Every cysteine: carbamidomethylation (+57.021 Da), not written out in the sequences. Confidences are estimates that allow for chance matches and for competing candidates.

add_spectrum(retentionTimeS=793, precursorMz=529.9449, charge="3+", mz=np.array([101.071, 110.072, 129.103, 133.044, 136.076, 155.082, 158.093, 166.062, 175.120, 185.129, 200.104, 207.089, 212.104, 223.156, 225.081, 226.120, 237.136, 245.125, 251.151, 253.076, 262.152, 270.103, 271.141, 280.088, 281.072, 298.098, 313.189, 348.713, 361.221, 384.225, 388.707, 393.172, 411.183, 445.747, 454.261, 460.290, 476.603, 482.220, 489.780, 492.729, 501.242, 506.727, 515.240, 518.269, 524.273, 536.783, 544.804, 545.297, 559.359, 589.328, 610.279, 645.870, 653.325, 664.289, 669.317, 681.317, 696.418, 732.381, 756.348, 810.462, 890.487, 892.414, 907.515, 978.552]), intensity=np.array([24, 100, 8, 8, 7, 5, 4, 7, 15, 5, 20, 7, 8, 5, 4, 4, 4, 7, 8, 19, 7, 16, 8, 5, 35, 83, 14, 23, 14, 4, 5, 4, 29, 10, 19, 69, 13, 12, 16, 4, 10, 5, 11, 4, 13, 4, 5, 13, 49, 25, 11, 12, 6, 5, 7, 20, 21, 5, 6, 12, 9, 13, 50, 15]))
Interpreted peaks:
| m/z | ion |
|---|---|
| 175.120 | y1 |
| 262.152 | y2 |
| 361.221 | y3 |
| 460.290 | y4 |
| 559.359 | y5 |
| 696.418 | y6 |
| 348.713 | y6++ |
| 810.462 | y7 |
| 907.515 | y8 |
| 454.261 | y8++ |
| 978.552 | y9 |
| 489.780 | y9++ |
| 589.328 | y11++ |
| 645.870 | y12++ |
| 476.603 | y13+++ |
| 298.098 | b2 |
| 411.183 | b3 |
| 482.220 | b4 |
| 610.279 | b5 |
| 681.317 | b6 |
| 892.414 | b8 |
| 515.240 | b9++ |
| 158.093 | y1-NH3 |
| 245.125 | y2-NH3 |
| 890.487 | y8-NH3 |
| 445.747 | y8-NH3++ |
| 544.804 | y10-H2O++ |
| 545.297 | y10-NH3++ |
| 280.088 | b2-H2O |
| 393.172 | b3-H2O |
| 664.289 | b6-NH3 |
| 506.727 | b9-NH3++ |
| 133.044 | a1 |
| 270.103 | a2 |
| 653.325 | a6 |
| 524.273 | precursor-NH3+++ |
| 185.129 | int. LA |
| 200.104 | int. AQ |
| 212.104 | int. PN |
| 223.156 | int. HL-CO |
| 237.136 | int. HV |
| 251.151 | int. HL |
| 271.141 | int. AQA |
| 313.189 | int. LAQ |
| 384.225 | int. LAQA |
| 101.071 | imm Q |
| 110.072 | imm H |
ID: CHLAQAPNHVVVSR
How sure: firm, 99%
Lower-ranked matches: n/a
Mods: only the fixed ones
Formula: C67H110N24O19S
Calculated monoisotopic mass: 1586.8100 Da
Precursor mass error: +1.8 ppm
Cleavages seen: 13 of 13
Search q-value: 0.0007
Termini: one end was not made by the enzyme
Residues whose order the peaks leave open: none

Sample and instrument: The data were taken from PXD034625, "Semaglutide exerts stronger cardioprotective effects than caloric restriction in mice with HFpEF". This sample is of Mus musculus origin. Sample conditions: material: blood plasma. The protein sample was treated with trypsin for digestion. Fragmentation | HCD.